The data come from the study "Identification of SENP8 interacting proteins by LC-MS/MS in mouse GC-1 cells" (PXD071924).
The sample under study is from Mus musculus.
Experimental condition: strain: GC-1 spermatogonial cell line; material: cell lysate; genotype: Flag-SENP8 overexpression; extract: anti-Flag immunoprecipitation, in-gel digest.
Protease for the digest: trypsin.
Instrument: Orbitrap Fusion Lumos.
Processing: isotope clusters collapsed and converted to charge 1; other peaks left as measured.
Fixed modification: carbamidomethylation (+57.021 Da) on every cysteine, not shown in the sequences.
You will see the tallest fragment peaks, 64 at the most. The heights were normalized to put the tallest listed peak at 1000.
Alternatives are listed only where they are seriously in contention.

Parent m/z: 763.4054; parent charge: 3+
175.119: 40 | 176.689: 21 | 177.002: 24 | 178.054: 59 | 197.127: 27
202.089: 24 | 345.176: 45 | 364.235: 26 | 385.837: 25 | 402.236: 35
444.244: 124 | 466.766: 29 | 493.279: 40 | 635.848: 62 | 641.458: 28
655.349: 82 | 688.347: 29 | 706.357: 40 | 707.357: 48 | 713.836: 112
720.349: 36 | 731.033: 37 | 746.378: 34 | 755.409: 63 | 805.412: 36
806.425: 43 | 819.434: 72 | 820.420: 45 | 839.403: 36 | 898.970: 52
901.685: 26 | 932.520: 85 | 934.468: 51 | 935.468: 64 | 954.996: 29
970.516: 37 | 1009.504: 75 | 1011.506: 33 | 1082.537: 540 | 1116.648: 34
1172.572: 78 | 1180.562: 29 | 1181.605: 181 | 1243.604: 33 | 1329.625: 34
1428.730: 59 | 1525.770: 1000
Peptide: LIHEPSAALLAYGIGQDHPTGK
Confidence: highly likely, 90%
PTMs: none
Formula: C103H162N28O31
Calculated mass: 2287.1961 Da
Share of listed intensity explained: 19%
Backbone bonds with an ion: 10 of 21
Protein: Heat shock 70 kDa protein 14 (Hspa14, Q99M31)
Species: Mus musculus
Precursor neutral mass: 2287.194 Da
Stretches of unproven order: L1-H3, P5-S6, G13-I14, G15-H18, P19-K22
Assigned peaks: b3 (364.235); y4 (402.236); b9^2+ (466.766); b4 (493.279); y16^2+ (806.425); b8 (819.434); y8 (839.403); b9 (932.520); y9-H2O (934.468); y9-NH3 (935.468); y10 (1009.504); b11 (1116.648); y11 (1172.572); y12 (1243.604)